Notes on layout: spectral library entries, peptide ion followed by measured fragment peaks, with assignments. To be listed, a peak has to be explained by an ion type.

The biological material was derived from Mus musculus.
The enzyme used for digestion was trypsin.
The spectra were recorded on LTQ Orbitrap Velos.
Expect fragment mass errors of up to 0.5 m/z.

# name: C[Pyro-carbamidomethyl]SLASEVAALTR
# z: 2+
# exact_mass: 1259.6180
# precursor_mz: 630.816
m/e RA annotation
231.19 5 b2
276.29 73 y2
344.26 47 b3
389.28 100 y3
415.34 70 b4
460.32 88 y4
461.28 32 y4 M+1
502.34 30 b5
531.45 77 y5
532.39 27 y5 M+1
730.44 43 b7
759.49 37 y7
801.48 57 b8
846.54 36 y8
847.39 15 y8 M+1
872.58 32 b9
873.57 12 b9 M+1
985.53 35 b10
1086.61 17 b11
1087.70 13 b11 M+1
Est. probability: 90%